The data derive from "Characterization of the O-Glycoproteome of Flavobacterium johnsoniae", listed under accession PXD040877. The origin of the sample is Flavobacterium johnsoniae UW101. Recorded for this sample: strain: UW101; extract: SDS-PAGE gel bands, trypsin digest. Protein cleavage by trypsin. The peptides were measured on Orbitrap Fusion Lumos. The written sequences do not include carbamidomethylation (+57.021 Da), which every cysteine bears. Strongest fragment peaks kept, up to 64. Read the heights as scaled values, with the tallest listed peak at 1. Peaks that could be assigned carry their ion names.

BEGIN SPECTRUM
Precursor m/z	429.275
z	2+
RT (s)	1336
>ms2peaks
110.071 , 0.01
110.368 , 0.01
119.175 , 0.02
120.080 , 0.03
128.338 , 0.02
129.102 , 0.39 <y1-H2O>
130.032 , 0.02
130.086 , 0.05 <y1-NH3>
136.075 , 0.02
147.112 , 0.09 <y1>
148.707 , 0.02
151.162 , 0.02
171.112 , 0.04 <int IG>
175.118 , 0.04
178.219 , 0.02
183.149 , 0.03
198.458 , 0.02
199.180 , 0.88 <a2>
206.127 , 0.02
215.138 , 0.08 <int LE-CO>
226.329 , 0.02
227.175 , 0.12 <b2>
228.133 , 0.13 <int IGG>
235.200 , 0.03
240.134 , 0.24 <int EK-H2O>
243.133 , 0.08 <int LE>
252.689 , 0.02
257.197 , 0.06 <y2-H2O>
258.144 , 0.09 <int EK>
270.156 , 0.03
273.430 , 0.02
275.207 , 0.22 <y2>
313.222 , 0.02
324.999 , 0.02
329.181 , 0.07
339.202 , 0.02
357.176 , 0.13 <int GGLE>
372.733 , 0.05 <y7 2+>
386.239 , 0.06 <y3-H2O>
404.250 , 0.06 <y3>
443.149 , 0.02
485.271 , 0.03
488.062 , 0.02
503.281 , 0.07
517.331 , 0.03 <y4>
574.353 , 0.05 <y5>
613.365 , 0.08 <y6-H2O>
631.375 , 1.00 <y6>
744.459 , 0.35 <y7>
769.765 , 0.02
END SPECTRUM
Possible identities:
* IIGGLEKK: 99%
Formula: C39H72N10O11; Explained intensity: 85%; Protein: ATP-dependent zinc metalloprotease FtsH (ftsH, A5FGN4); Protein's organism: Flavobacterium johnsoniae; Neutral mass: 856.535 Da